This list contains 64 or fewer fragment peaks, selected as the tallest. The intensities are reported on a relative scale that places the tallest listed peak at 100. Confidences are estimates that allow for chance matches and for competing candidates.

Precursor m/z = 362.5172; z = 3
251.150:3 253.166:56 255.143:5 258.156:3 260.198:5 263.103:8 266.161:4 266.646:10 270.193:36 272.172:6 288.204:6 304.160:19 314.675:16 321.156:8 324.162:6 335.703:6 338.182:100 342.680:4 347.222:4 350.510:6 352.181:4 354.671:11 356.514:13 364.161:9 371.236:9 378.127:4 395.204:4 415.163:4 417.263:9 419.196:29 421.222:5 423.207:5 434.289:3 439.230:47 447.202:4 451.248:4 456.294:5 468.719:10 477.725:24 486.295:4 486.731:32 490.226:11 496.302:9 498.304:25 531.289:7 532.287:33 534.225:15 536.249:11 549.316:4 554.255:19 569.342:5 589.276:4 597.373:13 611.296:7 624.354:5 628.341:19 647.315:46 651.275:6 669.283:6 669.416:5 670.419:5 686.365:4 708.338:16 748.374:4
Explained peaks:
mz,ion
338.182,y2
439.230,y3
554.255,y4
669.283,y5
486.731,y7 2+
270.193,b2
417.263,b3
532.287,b4
266.646,b4 2+
647.315,b5
324.162,b5 2+
321.156,y2-NH3
421.222,y3-H2O
536.249,y4-H2O
651.275,y5-H2O
477.725,y7-H2O 2+
253.166,b2-NH3
356.514,precursor-H2O 3+
263.103,internal FD
378.127,internal FDD
Possible sequences:
  LRFDDTYR | firm
Mods: none
Formula: C48H72N14O15
Calculated mass: 1084.5302 Da
Error: -0.4 ppm
Matched intensity: 58%
Backbone bonds with an ion: 6 of 7
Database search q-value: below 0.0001
From protein: histidine kinase (MXAN_2785, Q1D8M1)
Protein positions: 365-372
Species: Myxococcus xanthus
Residues whose order the peaks leave open: Y7-R8

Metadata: Derived from Myxococcus xanthus DK 1622. Sample details: strain: DK1622 background; material: cells. Protease for the digest: trypsin. The fragmentation method was HCD, and the measurements were made on Orbitrap Exploris 480.